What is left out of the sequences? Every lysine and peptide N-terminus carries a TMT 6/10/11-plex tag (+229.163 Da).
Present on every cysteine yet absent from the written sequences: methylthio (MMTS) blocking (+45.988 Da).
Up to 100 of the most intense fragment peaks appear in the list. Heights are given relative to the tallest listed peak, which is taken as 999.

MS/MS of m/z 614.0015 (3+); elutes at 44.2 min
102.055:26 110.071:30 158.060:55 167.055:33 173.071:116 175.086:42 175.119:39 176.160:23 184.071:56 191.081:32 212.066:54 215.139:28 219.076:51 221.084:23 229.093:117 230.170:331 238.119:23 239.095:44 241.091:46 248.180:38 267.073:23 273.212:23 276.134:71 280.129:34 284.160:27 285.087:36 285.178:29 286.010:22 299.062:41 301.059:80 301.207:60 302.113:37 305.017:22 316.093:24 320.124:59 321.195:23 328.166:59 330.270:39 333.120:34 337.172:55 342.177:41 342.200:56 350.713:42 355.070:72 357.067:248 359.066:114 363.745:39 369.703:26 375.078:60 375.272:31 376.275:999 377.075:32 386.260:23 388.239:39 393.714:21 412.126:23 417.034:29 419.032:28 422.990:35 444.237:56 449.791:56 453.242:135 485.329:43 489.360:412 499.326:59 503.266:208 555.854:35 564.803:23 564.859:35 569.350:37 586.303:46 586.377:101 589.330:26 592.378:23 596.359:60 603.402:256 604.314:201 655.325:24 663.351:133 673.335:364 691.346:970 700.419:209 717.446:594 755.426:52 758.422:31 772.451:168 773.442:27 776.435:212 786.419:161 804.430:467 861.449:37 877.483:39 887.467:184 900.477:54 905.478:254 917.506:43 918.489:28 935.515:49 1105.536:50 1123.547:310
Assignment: ASDTSITW[Dioxidation]NNLK, good
Chemical formula: C74[13C]8H132N18[15N]2O27
Share of listed intensity explained: 69%
Cleavages seen: 11 of 11
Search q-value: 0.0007
Order taken from the database: none
Ion assignments: int(IT) at 215.139, int(NN) at 229.093, cleaved tag at 230.170, a1 at 273.212, b1 at 301.207, int(TW[Dioxidation]-H2O) at 302.113, int(TW[Dioxidation]) at 320.124, int(W[Dioxidation]N) at 333.120, int(NNL) at 342.177, y4-NH3^2+ at 350.713, y1 at 376.275, b2 at 388.239, y2 at 489.360, b3 at 503.266, b4-H2O at 586.303, y3-NH3 at 586.377, y3 at 603.402, b4 at 604.314, a5 at 663.351, b5-H2O at 673.335, b5 at 691.346, y4-NH3 at 700.419, y4 at 717.446, a6 at 776.435, b6-H2O at 786.419, b6 at 804.430, a7 at 877.483, b7-H2O at 887.467, b7 at 905.478, y5-NH3 at 918.489, y5 at 935.515, b8-H2O at 1105.536, b8 at 1123.547

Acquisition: Sample source (organism): Mus musculus. The sample: strain: C57BL/6J; material: quadriceps muscle; extract: TiO2 phosphopeptide enrichment (acetyl-lysine flow-through); sex: female; mixed groups: young, aged, aged + Corylin, pooled reference. The sample was digested using trypsin. MS used: Orbitrap Fusion Lumos.